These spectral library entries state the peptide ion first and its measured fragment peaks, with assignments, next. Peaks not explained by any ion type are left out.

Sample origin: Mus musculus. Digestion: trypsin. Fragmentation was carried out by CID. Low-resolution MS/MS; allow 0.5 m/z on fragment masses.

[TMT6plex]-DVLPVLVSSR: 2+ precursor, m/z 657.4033
```text
345.13 (1193) "b1"
416.07 (535) "a2"
444.06 (1626) "b2"
557.13 (1758) "b3"
636.11 (10000) "b4-H2O"
637.20 (308) "b4-H2O iso1"
648.30 (3020) "p-H2O^2+"
753.28 (949) "b5"
757.38 (2744) "y7"
866.30 (999) "b6"
870.26 (1475) "y8"
965.43 (1179) "b7"
969.32 (1327) "y9"
1052.36 (386) "b8"
```
Match confidence: 0.99

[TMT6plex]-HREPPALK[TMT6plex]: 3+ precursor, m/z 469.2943
```text
262.35 (1483) "b2^2+"
326.82 (10000) "b3^2+"
329.46 (989) "y4^2+"
375.23 (749) "b4^2+"
376.25 (2139) "y1"
377.91 (6519) "y5^2+"
423.97 (1176) "b5^2+"
459.20 (1523) "b6^2+"
463.25 (5952) "p-H2O^3+"
489.32 (1715) "y2"
515.63 (587) "b7^2+"
560.29 (987) "y3"
624.47 (6992) "a3"
635.23 (1665) "b3-NH3"
657.33 (1295) "y4"
754.35 (5205) "y5"
755.30 (1038) "y5 iso1"
```
Match confidence: 0.99

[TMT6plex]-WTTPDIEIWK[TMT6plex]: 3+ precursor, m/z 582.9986
```text
338.37 (1688) "y3^2+"
376.20 (6030) "y1"
377.23 (840) "y1 iso1"
472.40 (1727) "b6^2+"
537.18 (4255) "b7^2+"
562.21 (10000) "y2"
563.24 (2369) "y2 iso1"
565.65 (3066) "y7^2+"
577.06 (266) "p-H2O^3+"
593.44 (8184) "b8^2+"
618.15 (440) "b3"
619.02 (156) "b3 iso1"
675.18 (766) "y3"
676.22 (300) "y3 iso1"
686.17 (4236) "b9^2+"
943.18 (231) "b6"
1072.32 (2803) "b7"
1073.36 (1686) "b7 iso1"
1185.40 (494) "b8"
1186.39 (331) "b8 iso1"
```
Match confidence: 0.99